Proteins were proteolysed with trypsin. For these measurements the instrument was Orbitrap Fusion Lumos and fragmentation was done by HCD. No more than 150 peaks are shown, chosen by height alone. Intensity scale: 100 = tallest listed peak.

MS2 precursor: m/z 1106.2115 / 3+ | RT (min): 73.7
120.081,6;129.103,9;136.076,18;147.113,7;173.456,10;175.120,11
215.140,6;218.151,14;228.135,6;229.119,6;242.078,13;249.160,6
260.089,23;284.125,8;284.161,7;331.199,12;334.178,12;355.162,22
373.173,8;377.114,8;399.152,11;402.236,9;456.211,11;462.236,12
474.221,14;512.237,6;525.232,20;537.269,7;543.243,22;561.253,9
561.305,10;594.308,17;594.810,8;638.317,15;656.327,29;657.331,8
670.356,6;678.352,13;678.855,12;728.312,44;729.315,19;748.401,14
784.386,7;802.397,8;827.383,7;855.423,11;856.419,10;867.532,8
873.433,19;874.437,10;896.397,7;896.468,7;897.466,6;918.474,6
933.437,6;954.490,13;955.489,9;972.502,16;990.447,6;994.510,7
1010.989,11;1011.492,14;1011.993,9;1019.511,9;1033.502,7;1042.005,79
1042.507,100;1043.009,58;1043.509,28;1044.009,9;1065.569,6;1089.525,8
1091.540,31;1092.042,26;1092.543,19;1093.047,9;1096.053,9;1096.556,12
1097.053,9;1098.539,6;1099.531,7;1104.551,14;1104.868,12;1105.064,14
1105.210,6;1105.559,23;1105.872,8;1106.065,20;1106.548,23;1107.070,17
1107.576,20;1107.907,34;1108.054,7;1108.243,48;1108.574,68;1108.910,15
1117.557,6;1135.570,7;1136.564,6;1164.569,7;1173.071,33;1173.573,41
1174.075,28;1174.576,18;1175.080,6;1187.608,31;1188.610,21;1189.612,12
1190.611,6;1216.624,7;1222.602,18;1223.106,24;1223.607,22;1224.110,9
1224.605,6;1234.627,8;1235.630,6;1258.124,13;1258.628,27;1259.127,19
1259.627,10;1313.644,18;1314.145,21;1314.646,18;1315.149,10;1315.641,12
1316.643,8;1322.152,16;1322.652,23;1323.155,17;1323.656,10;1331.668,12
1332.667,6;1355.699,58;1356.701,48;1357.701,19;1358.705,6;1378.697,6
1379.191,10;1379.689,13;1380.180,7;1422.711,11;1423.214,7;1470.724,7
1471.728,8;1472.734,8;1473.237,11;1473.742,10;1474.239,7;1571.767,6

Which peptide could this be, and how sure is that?
DGSITSIQAVYVPADDLTDPAPATTFSHLDAK
Probability: 99%
Close rivals: none found

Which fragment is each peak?
120.08 Imm-F, 129.10 y_1-H2O, 136.08 Imm-Y, 147.11 y_1, 215.14 internal-IT, 218.15 y_2, 229.12 internal-DL, 242.08 b_3-H2O, 260.09 b_3, 284.13 internal-PAD, 334.18 internal-AVY, 355.16 b_4-H2O, 373.17 b_4, 399.15 internal-PADD, 456.21 b_5-H2O, 462.24 internal-QAVY, 474.22 b_5, 512.24 internal-PADDL, 537.27 y_10-NH3 2+, 543.24 b_6-H2O, 561.25 b_6, 594.31 y_11 2+, 594.81 y_11 2+ iso1, 656.33 b_7-H2O, 657.33 b_7-H2O iso1, 670.36 y_6, 678.35 y_13 2+, 678.86 y_13 2+ iso1, 784.39 b_8-H2O, 802.40 b_8, 855.42 b_9-H2O, 856.42 b_9-H2O iso1, 873.43 b_9, 874.44 b_9 iso1, 918.47 y_8, 954.49 b_10-H2O, 955.49 b_10-H2O iso1, 972.50 b_10, 1019.51 y_9, 1042.01 y_20 2+, 1042.51 y_20 2+ iso1, 1043.01 y_20 2+ iso2, 1043.51 y_20 2+ iso3, 1091.54 y_21 2+, 1092.04 y_21 2+ iso1, 1092.54 y_21 2+ iso2, 1093.05 y_21 2+ iso3, 1107.58 a_11, 1117.56 b_11-H2O, 1135.57 b_11, 1136.56 b_11 iso1, 1173.07 y_22 2+, 1173.57 y_22 2+ iso1, 1174.08 y_22 2+ iso2, 1174.58 y_22 2+ iso3, 1187.61 y_11, 1188.61 y_11 iso1, 1189.61 y_11 iso2, 1190.61 y_11 iso3, 1216.62 b_12-H2O, 1222.60 y_23 2+, 1223.11 y_23 2+ iso1, 1223.61 y_23 2+ iso2, 1224.11 y_23 2+ iso3, 1234.63 b_12, 1235.63 b_12 iso1, 1258.12 y_24 2+, 1258.63 y_24 2+ iso1, 1259.13 y_24 2+ iso2, 1259.63 y_24 2+ iso3, 1313.64 y_25-NH3 2+, 1314.15 y_25-NH3 2+ iso1, 1314.65 y_25-NH3 2+ iso2, 1315.15 y_25-NH3 2+ iso3, 1322.15 y_25 2+, 1322.65 y_25 2+ iso1, 1323.16 y_25 2+ iso2, 1323.66 y_25 2+ iso3, 1355.70 y_13, 1356.70 y_13 iso1, 1357.70 y_13 iso2, 1358.71 y_13 iso3, 1378.70 y_26 2+, 1379.19 y_26 2+ iso1, 1379.69 y_26 2+ iso2, 1380.18 y_26 2+ iso3, 1470.72 y_14, 1471.73 y_14 iso1, 1472.73 y_14 iso2, 1473.74 y_14 iso3, 1571.77 y_15